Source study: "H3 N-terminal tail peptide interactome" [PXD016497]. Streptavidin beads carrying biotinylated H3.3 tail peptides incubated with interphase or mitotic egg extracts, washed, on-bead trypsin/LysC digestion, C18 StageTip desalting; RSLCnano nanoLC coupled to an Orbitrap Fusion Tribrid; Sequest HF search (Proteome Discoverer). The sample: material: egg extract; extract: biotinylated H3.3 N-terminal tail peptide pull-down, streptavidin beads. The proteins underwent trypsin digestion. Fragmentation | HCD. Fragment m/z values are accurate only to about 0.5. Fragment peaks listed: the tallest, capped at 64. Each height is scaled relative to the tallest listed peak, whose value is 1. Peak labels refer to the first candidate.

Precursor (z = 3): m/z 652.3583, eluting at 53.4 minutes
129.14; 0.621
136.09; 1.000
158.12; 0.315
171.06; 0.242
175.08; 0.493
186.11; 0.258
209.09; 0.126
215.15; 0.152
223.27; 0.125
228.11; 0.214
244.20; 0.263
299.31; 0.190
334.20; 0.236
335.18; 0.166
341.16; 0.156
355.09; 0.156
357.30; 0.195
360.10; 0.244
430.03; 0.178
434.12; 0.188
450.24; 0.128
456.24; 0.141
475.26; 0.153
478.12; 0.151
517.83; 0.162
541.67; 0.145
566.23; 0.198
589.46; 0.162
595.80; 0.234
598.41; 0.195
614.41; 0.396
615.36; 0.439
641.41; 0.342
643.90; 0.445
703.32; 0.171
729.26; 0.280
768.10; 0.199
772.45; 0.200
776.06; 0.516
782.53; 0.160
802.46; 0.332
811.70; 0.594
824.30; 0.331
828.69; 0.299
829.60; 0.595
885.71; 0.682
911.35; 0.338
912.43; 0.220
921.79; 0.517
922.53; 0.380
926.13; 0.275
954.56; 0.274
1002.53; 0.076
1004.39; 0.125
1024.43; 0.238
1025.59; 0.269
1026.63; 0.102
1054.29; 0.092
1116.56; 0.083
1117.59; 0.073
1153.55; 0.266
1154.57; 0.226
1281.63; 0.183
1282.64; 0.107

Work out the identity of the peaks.
  175.08 y1
  824.30 y7
  911.35 y8
  456.24 y8++
  1024.43 y9
  1153.55 y10
  1281.63 y11
  641.41 y11++
  776.06 y14++
  517.83 y14+++
  811.70 y15++
  595.80 y16+++
  921.79 y17++
  171.06 b2
  334.20 b3
  802.46 b8
  566.23 b11++
  136.09 immonium Y
  912.43 y8 M+1
  1154.57 y10 M+1
  1282.64 y11 M+1

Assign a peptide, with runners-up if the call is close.
LGYAGIVKEISFGTTKDR
ID confidence: 99%

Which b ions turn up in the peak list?
b2, b3, b8 and b11.